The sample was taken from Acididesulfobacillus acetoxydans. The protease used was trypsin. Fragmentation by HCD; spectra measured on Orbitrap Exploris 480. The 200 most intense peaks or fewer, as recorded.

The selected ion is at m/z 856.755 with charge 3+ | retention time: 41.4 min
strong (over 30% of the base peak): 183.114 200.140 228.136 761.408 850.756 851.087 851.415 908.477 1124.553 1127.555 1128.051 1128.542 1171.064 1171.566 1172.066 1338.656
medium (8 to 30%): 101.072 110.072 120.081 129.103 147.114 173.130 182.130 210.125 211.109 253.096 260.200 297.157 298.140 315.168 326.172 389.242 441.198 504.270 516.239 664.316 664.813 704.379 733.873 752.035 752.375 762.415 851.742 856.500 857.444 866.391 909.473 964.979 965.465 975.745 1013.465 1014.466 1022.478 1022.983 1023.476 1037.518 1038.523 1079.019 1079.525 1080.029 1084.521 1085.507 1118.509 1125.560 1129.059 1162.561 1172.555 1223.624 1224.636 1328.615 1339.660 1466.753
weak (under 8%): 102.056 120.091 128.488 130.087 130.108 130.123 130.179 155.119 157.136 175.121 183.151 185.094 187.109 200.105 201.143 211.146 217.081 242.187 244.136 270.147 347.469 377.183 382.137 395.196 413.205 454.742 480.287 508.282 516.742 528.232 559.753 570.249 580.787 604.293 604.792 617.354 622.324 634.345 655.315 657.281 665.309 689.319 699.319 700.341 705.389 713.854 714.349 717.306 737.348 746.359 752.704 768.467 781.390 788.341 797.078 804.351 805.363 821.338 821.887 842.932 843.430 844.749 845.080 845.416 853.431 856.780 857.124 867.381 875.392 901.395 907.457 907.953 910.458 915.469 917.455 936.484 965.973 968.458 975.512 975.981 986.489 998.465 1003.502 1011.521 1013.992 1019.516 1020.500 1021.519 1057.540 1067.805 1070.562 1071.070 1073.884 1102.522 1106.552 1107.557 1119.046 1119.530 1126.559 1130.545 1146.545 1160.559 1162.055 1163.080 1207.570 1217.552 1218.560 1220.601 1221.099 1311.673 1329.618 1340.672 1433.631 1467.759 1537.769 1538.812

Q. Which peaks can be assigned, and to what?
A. 101.072 (a(1)), 102.056 (immonium E), 120.081 (immonium F), 129.103 (y(1)-H2O), 130.087 (y(1)-NH3), 130.108 (y(1)-H2O isotope), 147.114 (y(1)), 183.151 (PL-CO internal), 185.094 (SP internal), 187.109 (VS internal), 200.140 (a(2)), 201.143 (a(2) isotope), 210.125 (b(2)-H2O), 211.109 (b(2)-NH3), 211.146 (PL internal), 217.081 (SE internal), 228.136 (b(2)), 242.187 (y(2)-H2O), 260.200 (y(2)), 297.157 (b(3)-H2O), 298.140 (b(3)-NH3), 315.168 (b(3)), 326.172 (PLD internal), 389.242 (y(3)), 395.196 (b(4)-NH3), 413.205 (SPLD internal), 441.198 (PLDD internal), 454.742 (y(8)++), 504.270 (y(4)), 508.282 (b(5)-NH3), 617.354 (y(5)), 622.324 (b(6)-H2O), 664.316 (b(12)-H2O++), 664.813 (b(12)-H2O++ isotope), 665.309 (b(12)-H2O++ 2nd isotope), 704.379 (y(6)), 705.389 (y(6) isotope), 713.854 (b(13)-H2O++), 714.349 (b(13)-NH3++), 733.873 (y(13)++), 737.348 (b(7)-H2O), 752.035 (y(20)+++), 752.375 (y(20)+++ isotope), 752.704 (y(20)+++ 2nd isotope), 761.408 (y(7)), 762.415 (y(7) isotope), 821.887 (b(15)-H2O++), 842.932 (y(15)++), 843.430 (y(15)++ isotope), 850.756 (parent-H2O+++), 851.087 (parent-H2O+++ isotope), 851.415 (parent-H2O+++ 2nd isotope), 851.742 (parent-H2O+++ 3rd isotope), 866.391 (b(8)-H2O), 867.381 (b(8)-NH3), 907.457 (y(16)++), 907.953 (y(16)++ isotope), 908.477 (y(8)), 909.473 (y(8) isotope), 1013.465 (b(9)-H2O), 1014.466 (b(9)-H2O isotope), 1019.516 (y(9)-H2O), 1020.500 (y(9)-NH3), 1022.478 (y(18)++), 1022.983 (y(18)++ isotope), 1023.476 (y(18)++ 2nd isotope), 1037.518 (y(9)), 1038.523 (y(9) isotope), 1079.019 (y(19)++), 1079.525 (y(19)++ isotope), 1080.029 (y(19)++ 2nd isotope), 1102.522 (b(10)), 1106.552 (y(10)-H2O), 1107.557 (y(10)-H2O isotope), 1119.046 (y(20)-NH3++), 1124.553 (y(10)), 1125.560 (y(10) isotope), 1126.559 (y(10) 2nd isotope), 1127.555 (y(20)++), 1128.051 (y(20)++ isotope), 1162.055 (y(21)-H2O++), 1162.561 (y(21)-NH3++), 1171.064 (y(21)++), 1171.566 (y(21)++ isotope), 1172.066 (y(21)++ 2nd isotope), 1220.601 (y(22)++), 1221.099 (y(22)++ isotope), 1223.624 (y(11)), 1224.636 (y(11) isotope), 1328.615 (b(12)-NH3), 1329.618 (b(12)-NH3 isotope), 1338.656 (y(12)), 1339.660 (y(12) isotope), 1340.672 (y(12) 2nd isotope), 1466.753 (y(13)), 1467.759 (y(13) isotope), 1537.769 (y(14))

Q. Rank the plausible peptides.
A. QVSPLDDEFAKDVSEFGSLDELK
Estimated confidence: 99%